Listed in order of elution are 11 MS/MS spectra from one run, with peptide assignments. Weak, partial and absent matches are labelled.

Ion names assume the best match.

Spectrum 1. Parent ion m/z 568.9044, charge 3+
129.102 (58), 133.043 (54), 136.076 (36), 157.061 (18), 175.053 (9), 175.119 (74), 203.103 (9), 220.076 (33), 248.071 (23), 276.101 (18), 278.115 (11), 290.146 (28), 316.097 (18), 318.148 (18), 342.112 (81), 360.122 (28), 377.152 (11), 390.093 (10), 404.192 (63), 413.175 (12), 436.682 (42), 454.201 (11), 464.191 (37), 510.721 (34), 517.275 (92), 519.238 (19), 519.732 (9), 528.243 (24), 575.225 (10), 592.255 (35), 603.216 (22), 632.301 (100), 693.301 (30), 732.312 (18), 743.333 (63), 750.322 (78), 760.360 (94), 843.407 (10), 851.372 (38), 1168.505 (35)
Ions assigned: 175.12 -> y1 +R; 464.19 -> y3 +C(cam)E; 592.26 -> y4 +Q; 693.30 -> y5 +T; 750.32 -> y6 +G; 851.37 -> y7 +T; 1168.51 -> y10 +PGY; 248.07 -> b2 +C(cam)S; 575.23 -> y4-NH3; 732.31 -> y6-H2O; 390.09 -> b3-H2O; 133.04 -> a1; 220.08 -> a2; 318.15 -> int PGY; 136.08 -> imm Y
Call: C(cam)SC(cam)KPGYTGTQC(cam)ER isolated at M+1
Match probability: 99%

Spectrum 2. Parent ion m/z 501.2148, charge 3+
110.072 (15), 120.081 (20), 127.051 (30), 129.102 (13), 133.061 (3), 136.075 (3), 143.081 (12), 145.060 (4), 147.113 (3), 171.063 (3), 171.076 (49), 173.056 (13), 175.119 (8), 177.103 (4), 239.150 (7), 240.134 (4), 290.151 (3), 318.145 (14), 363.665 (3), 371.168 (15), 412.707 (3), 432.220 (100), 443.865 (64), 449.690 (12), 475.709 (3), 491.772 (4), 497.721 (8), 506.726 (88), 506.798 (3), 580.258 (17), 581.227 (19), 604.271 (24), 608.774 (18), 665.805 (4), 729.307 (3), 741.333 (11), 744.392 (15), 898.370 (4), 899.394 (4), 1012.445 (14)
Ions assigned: 175.12 -> y1 +R; 432.22 -> y4 +P(ox)GS; 604.27 -> y6 +GD; 741.33 -> y7 +H; 371.17 -> y7²⁺; 899.39 -> y9 +GT; 1012.45 -> y10 +P(ox); 506.73 -> y10²⁺; 580.26 -> y11²⁺ +F; 608.77 -> y12²⁺ +G; 443.87 -> y13³⁺ +P(ox); 173.06 -> b2 +GD; 898.37 -> b9; 449.69 -> b9²⁺; 497.72 -> y10-H2O²⁺; 145.06 -> a2; 143.08 -> int P(ox)G-CO; 171.08 -> int P(ox)G; 318.15 -> int P(ox)GF; 110.07 -> imm H; 120.08 -> imm F
Call: GDP(ox)GFP(ox)GTHGDP(ox)GSR
Match probability: 75%
Alternatives: anything else (25%)

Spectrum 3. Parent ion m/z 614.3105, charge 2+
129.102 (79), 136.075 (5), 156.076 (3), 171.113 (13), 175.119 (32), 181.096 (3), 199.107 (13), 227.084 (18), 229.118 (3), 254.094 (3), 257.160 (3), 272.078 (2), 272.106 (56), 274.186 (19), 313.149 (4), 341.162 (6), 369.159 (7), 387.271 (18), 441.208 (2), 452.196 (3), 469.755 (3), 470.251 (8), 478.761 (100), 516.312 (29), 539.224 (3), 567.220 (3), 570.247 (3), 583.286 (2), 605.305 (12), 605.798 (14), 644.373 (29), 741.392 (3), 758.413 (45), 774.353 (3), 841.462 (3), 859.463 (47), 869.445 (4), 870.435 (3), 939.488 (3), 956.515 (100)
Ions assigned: 175.12 -> y1 +R; 274.19 -> y2 +V; 387.27 -> y3 +I; 516.31 -> y4 +E; 644.37 -> y5 +Q; 758.41 -> y6 +N; 859.46 -> y7 +T; 956.52 -> y8 +P; 478.76 -> y8²⁺; 272.11 -> b2 +C(pyrocam)K; 369.16 -> b3 +P; 257.16 -> y2-NH3; 741.39 -> y6-NH3; 939.49 -> y8-NH3; 469.76 -> y8-H2O²⁺; 470.25 -> y8-NH3²⁺; 254.09 -> b2-H2O; 452.20 -> b4-H2O; 567.22 -> b5-NH3; 341.16 -> a3; 605.31 -> p-H2O²⁺; 605.80 -> p-NH3²⁺; 171.11 -> int PT-CO; 181.10 -> int PT-H2O; 199.11 -> int PT; 313.15 -> int PTN; 441.21 -> int PTNQ; 570.25 -> int PTNQE
Call: C(pyrocam)KPTNQEIVR
Match probability: 75%
Alternatives: anything else (25%)

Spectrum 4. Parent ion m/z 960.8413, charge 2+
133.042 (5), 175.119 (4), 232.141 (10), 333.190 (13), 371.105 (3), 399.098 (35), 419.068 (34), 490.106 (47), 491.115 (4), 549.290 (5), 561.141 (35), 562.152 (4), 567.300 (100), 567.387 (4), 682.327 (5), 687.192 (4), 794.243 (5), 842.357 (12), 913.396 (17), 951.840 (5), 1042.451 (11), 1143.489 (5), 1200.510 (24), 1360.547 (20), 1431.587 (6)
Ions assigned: 175.12 -> y1 +R; 232.14 -> y2 +G; 333.19 -> y3 +T; 567.30 -> y5 +PH; 682.33 -> y6 +D; 842.36 -> y7 +C(cam); 913.40 -> y8 +A; 1042.45 -> y9 +E; 1143.49 -> y10 +T; 1200.51 -> y11 +G; 1360.55 -> y12 +C(cam); 1431.59 -> y13 +A; 419.07 -> b3 +C(pyrocam)DC(cam); 490.11 -> b4 +A; 561.14 -> b5 +A; 549.29 -> y5-H2O; 951.84 -> p-H2O²⁺; 133.04 -> imm C(cam)
Call: C(pyrocam)DC(cam)AAC(cam)GTEAC(cam)DPHTGR
Match probability: 75%
Alternatives: anything else (25%)

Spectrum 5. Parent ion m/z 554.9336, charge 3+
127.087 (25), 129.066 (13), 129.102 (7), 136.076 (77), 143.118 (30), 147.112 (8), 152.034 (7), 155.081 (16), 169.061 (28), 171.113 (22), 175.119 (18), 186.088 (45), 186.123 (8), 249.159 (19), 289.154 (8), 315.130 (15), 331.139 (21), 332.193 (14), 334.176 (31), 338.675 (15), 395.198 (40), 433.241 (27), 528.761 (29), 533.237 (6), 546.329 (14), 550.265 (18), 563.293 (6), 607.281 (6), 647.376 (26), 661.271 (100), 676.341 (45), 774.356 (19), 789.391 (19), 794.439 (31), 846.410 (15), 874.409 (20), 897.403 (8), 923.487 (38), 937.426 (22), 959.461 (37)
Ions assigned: 175.12 -> y1 +R; 563.29 -> y5; 676.34 -> y6 +P(ox); 338.68 -> y6²⁺; 789.39 -> y7 +P(ox); 395.20 -> y7²⁺; 846.41 -> y8 +G; 959.46 -> y9 +P(ox); 528.76 -> y10²⁺ +P; 155.08 -> b2 +GP; 550.27 -> b6; 607.28 -> b7 +G; 874.41 -> b10 +PP(ox)G; 533.24 -> b6-NH3; 127.09 -> a2
Call: GPP(ox)GPQGPP(ox)GP(ox)P(ox)GPSFR
Match probability: 70%
Alternatives: anything else (30%)

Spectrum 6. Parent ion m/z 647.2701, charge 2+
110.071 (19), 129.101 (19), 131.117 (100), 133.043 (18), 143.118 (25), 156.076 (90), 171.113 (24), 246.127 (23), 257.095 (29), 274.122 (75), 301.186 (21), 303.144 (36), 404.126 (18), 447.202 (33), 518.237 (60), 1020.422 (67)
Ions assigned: 156.08 -> y1 +H; 303.14 -> y2 +F; 447.20 -> y4 +GS; 518.24 -> y5 +A; 1020.42 -> y9; 274.12 -> b2 +LC(cam); 246.13 -> a2; 143.12 -> int VA-CO; 171.11 -> int VA; 404.13 -> int C(cam)NE; 110.07 -> imm H; 133.04 -> imm C(cam)
Call: LC(cam)NEC(cam)VAGSFH
Match probability: 99%

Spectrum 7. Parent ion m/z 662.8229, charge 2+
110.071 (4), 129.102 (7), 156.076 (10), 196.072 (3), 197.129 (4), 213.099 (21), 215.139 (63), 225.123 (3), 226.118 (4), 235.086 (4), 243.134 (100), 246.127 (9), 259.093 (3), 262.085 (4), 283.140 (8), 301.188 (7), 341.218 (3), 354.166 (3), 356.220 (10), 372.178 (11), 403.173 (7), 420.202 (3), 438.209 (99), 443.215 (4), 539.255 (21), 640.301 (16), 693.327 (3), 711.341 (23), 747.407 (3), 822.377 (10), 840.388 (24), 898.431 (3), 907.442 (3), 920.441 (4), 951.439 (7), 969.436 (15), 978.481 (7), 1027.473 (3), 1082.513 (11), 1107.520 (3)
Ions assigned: 156.08 -> y1 +H; 213.10 -> y2 +G; 438.21 -> y4 +PQ; 539.26 -> y5 +T; 640.30 -> y6 +T; 711.34 -> y7 +A; 840.39 -> y8 +E; 969.44 -> y9 +E; 1082.51 -> y10 +L; 243.13 -> b2 +LE; 356.22 -> b3 +L; 420.20 -> y4-H2O; 693.33 -> y7-H2O; 822.38 -> y8-H2O; 225.12 -> b2-H2O; 215.14 -> a2; 226.12 -> int PQ; 259.09 -> int EE; 283.14 -> int PQG; 354.17 -> int ELE-H2O; 372.18 -> int ELE; 443.22 -> int LEEA; 110.07 -> imm H
Call: LELEEATTPQGH
Match probability: 99%

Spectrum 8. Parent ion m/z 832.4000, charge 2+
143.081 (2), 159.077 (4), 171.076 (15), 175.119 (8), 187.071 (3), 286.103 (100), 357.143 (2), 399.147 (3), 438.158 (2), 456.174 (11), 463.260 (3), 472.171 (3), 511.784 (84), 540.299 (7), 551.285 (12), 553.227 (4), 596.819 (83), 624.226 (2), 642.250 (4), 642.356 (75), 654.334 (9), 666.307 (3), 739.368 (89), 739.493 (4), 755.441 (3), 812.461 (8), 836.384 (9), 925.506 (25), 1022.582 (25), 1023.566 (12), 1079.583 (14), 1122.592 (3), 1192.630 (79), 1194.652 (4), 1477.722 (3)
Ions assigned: 175.12 -> y1 +R; 642.36 -> y6; 755.44 -> y7 +L; 812.46 -> y8 +G; 925.51 -> y9 +P(ox); 463.26 -> y9²⁺; 511.78 -> y10²⁺ +P; 1079.58 -> y11 +G; 540.30 -> y11²⁺; 1192.63 -> y12 +P(ox); 596.82 -> y12²⁺; 654.33 -> y13²⁺ +D; 1477.72 -> y15 +P(ox)G; 739.37 -> y15²⁺; 187.07 -> b2 +GE; 357.14 -> b4 +P(ox)G; 472.17 -> b5 +D; 624.23 -> b7-H2O; 159.08 -> a2; 143.08 -> int P(ox)G-CO; 171.08 -> int P(ox)G; 286.10 -> int P(ox)GD; 399.15 -> int P(ox)GDP(ox); 456.17 -> int P(ox)GDP(ox)G; 551.29 -> int P(ox)GPP(ox)GL; 553.23 -> int P(ox)GDP(ox)GP
Call: GEP(ox)GDP(ox)GPP(ox)GLP(ox)GPSIR
Match probability: 70%
Alternatives: anything else (30%)

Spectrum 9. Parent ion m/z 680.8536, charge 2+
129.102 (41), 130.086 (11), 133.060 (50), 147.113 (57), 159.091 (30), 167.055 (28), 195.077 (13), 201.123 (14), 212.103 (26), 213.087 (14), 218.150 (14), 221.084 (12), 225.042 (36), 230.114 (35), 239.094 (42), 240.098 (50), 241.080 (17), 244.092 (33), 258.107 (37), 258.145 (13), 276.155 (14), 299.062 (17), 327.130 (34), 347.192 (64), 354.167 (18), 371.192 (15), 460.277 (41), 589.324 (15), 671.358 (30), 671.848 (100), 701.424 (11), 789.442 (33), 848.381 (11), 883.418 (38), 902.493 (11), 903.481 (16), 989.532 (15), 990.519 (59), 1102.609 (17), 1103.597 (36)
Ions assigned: 147.11 -> y1 +K; 276.16 -> y2 +E; 347.19 -> y3 +A; 460.28 -> y4 +I; 589.32 -> y5 +Q(deam); 789.44 -> y7 +SL; 903.48 -> y8 +N; 990.52 -> y9 +S; 1103.60 -> y10 +L; 258.11 -> b2 +QE; 371.19 -> b3 +L; 129.10 -> y1-H2O; 130.09 -> y1-NH3; 258.15 -> y2-H2O; 240.10 -> b2-H2O; 241.08 -> b2-NH3; 354.17 -> b3-NH3; 883.42 -> b8-H2O; 230.11 -> a2; 671.85 -> p-H2O²⁺; 201.12 -> int LS
Call: QELSNSLQ(deam)IAEK
Match probability: 90%
Alternatives: QELSN(deam)SLQIAEK (5%)

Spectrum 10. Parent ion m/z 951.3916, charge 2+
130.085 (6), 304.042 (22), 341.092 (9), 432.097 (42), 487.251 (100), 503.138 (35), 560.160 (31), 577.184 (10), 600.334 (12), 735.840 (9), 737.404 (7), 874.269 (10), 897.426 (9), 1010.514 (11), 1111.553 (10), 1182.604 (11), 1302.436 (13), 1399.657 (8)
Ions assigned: 487.25 -> y4; 600.33 -> y5 +L; 737.40 -> y6 +H; 897.43 -> y7 +C(cam); 1010.51 -> y8 +I; 1111.55 -> y9 +T; 1182.60 -> y10 +A; 1399.66 -> y12 +GC(cam); 735.84 -> y13²⁺ +A; 304.04 -> b2 +C(pyrocam)C(cam); 432.10 -> b3 +Q; 503.14 -> b4 +A; 560.16 -> b5 +G; 1302.44 -> b11; 130.09 -> y1-NH3; 874.27 -> b8-H2O
Call: C(pyrocam)C(cam)QAGC(cam)ATIC(cam)HLPNEK
Match probability: 90%

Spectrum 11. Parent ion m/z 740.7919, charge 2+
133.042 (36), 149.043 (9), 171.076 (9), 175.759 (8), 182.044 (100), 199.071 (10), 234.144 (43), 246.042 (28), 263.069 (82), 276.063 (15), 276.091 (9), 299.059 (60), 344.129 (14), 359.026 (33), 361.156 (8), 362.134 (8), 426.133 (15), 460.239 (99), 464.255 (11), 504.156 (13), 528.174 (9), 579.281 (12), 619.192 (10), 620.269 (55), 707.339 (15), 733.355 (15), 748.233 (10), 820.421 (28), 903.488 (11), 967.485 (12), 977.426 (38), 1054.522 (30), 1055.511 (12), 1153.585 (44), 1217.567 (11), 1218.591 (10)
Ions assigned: 234.14 -> y2 +SK; 460.24 -> y4 +PE; 620.27 -> y5 +C(cam); 733.36 -> y6 +L; 977.43 -> y8 +DE; 344.13 -> b3 +C(pyrocam)SL; 504.16 -> b4 +C(cam); 619.19 -> b5 +D; 748.23 -> b6 +E; 361.16 -> int SLC(cam); 133.04 -> imm C(cam)
Call: C(pyrocam)SLC(cam)DELC(cam)PESK
Match probability: 70%
Alternatives: anything else (30%)

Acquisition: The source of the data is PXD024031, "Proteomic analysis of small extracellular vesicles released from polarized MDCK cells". Sample origin: Canis lupus familiaris. The study asks whether polarized epithelial cells release distinct types of small extracellular vesicles from their apical and basolateral sides. Small extracellular vesicles were isolated from the conditioned media of polarized MDCK cells grown on culture inserts and analysed by shotgun proteomics. Serum-free media cleared by stepwise centrifugation and 0.22 µm filtration; sEVs pelleted by ultracentrifugation (P100); TCA precipitation; DTT/iodoacetic acid; trypsin; SCX and C18 tip cleanup; EASY-nLC 1200 with Q Exactive Plus, data-dependent MS/MS. Experimental condition: strain: MDCK; material: small extracellular vesicles (100,000 g pellet) from conditioned medium; medium: culture medium without fetal bovine serum. Proteolytic enzyme: trypsin.